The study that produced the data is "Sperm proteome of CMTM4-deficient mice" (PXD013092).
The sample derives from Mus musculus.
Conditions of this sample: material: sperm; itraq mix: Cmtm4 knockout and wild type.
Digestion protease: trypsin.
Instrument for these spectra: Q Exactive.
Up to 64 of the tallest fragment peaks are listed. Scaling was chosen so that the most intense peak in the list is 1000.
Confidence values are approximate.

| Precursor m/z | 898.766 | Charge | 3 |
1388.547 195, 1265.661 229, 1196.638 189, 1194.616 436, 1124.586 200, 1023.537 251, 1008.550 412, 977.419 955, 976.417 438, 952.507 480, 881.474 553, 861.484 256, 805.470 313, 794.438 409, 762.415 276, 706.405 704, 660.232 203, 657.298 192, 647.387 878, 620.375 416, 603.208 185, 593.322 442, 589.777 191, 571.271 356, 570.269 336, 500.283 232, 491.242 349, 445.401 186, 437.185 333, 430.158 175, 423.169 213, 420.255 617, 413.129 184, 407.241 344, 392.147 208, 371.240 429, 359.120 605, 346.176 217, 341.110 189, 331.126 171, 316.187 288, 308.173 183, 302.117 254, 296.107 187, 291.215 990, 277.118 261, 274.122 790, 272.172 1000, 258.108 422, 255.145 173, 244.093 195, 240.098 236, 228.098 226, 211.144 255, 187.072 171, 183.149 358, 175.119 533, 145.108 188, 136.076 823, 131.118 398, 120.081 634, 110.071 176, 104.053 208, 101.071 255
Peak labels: 291.215 is y1, 420.255 is y2, 620.375 is y4, 794.438 is y6, 881.474 is y7, 952.507 is y8, 1023.537 is y9, 1124.586 is y10, 274.122 is b2, 437.185 is b3, 392.147 is internal DFE, 423.169 is internal C[Carbamidomethyl]YV, 101.071 is Q immonium, 104.053 is M immonium, 120.081 is F immonium, 136.076 is Y immonium, 145.108 is intact tag
Peptide candidates:
1. LC[Carbamidomethyl]YVALDFEQEMATAASSSSLEK[iTRAQ4plex] (90%)
Mods: carbamidomethylation on C2 and an iTRAQ 4-plex tag on K23; Theoretical neutral mass: 2693.2686 Da; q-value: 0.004